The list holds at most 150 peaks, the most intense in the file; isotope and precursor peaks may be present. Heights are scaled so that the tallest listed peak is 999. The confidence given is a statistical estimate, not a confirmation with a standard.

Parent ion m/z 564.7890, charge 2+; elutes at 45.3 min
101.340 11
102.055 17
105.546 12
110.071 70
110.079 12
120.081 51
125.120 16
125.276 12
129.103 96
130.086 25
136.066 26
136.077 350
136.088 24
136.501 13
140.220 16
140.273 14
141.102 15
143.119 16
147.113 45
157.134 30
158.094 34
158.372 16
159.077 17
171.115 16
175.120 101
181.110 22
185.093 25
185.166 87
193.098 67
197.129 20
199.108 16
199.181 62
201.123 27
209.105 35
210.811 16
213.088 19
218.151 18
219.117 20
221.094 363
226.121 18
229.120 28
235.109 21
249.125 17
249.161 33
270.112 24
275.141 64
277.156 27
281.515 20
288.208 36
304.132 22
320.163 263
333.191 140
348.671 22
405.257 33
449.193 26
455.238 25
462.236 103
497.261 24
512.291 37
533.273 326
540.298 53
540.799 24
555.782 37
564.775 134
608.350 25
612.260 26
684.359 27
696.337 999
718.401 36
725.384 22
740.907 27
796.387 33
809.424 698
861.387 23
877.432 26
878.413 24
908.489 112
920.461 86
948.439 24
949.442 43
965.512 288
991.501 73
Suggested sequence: YGVIYAEGTR [highly likely, 90%]
Modifications: none | Theoretical neutral mass: 1127.5611 Da | Explained intensity: 67% | Backbone bonds with an ion: 8 of 9 | Precursor neutral mass: 1127.563 Da | Stretches of unproven order: G8-T9
Interpreted peaks:
175.120	y1
333.191	y3
462.236	y4
533.273	y5
696.337	y6
348.671	y6++
809.424	y7
908.489	y8
965.512	y9
221.094	b2
320.163	b3
796.387	b7
158.094	y1-NH3
193.098	a2
555.782	p-H2O++
159.077	internal-GT
235.109	internal-YA
249.161	internal-IY-CO
277.156	internal-IY
102.055	immonium E
136.077	immonium Y

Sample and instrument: Proteins were proteolysed with trypsin. Spectra from Orbitrap Fusion Lumos, fragmentation method HCD.